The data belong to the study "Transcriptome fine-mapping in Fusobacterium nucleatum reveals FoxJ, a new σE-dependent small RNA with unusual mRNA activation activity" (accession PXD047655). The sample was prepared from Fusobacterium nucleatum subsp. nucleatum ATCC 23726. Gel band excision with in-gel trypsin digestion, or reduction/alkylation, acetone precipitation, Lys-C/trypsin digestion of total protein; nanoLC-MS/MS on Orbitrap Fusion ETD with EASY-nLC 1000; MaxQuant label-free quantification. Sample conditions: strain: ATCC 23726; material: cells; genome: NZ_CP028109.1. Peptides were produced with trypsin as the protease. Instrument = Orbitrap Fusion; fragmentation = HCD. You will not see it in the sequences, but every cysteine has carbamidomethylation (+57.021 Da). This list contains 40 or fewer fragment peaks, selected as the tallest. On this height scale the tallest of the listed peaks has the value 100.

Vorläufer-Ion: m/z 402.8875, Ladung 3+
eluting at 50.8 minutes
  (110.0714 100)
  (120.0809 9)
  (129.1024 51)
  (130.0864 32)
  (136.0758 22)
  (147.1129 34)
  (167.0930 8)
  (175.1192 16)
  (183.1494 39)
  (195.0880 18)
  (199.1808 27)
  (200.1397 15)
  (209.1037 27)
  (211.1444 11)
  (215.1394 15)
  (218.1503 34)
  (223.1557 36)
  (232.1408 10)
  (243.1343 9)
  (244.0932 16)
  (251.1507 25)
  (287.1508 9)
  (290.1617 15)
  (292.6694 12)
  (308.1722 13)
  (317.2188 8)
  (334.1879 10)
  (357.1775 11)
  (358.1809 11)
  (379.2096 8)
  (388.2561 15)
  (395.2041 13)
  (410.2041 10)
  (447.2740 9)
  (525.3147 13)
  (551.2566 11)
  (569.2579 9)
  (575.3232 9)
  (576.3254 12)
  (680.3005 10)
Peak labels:
  110.07 Imm-H
  129.10 y1-H2O
  130.09 y1-NH3
  147.11 y1
  183.15 a2
  200.14 y2-H2O
  209.10 internal-HA
  211.14 b2
  215.14 internal-LE-CO
  218.15 y2
  223.16 internal-IH-CO
  243.13 internal-LE
  251.15 internal-IH
  308.17 internal-HAV
  317.22 y3
  379.21 internal-HAVA
  388.26 y4
  410.20 b7 2+
  525.31 y5
  569.26 b5
Suggested sequence: PLEDNIHAVAK (prob. 99%)
Formula: C53H87N15O17; Calculated monoisotopic mass: 1205.6404 Da; Precursor error: +0.2 ppm; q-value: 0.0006; Protein match: Fructose-1,6-bisphosphatase (glpX, D5RCD7); Protein positions: 148-158; Protein's organism: Fusobacterium nucleatum